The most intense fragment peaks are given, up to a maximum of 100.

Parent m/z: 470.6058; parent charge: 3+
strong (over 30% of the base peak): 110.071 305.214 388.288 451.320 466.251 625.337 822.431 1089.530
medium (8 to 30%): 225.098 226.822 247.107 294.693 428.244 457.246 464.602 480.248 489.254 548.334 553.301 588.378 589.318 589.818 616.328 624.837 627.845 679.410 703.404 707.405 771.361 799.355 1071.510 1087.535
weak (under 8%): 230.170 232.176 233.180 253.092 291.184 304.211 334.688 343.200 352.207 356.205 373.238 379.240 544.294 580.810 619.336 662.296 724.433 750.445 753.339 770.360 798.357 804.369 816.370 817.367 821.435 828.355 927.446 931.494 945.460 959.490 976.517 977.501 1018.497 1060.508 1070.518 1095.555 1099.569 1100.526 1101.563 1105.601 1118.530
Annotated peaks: 451.32 y1 +K[TMTpro]; 588.38 y2 +H; 294.69 y2^2; 553.30 b2 +[TMTpro]-TM[Oxidation]; 822.43 b5 +TPA; 959.49 b6 +H; 480.25 b6^2; 931.49 a6; 464.60 p-18^3; 110.07 imm H; 305.21 tag ion
Rank 1: [TMTpro]-TM[Oxidation]TPAHK[TMTpro] (0.60)

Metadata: This one is from Bdellovibrio bacteriovorus HD100. Conditions of this sample: strain: HD100 and K-12 MG1655; material: cell pellet; genotype: wild type; medium: Ca/HEPES buffer. The protease used was trypsin. The spectra were recorded on Orbitrap Fusion Lumos.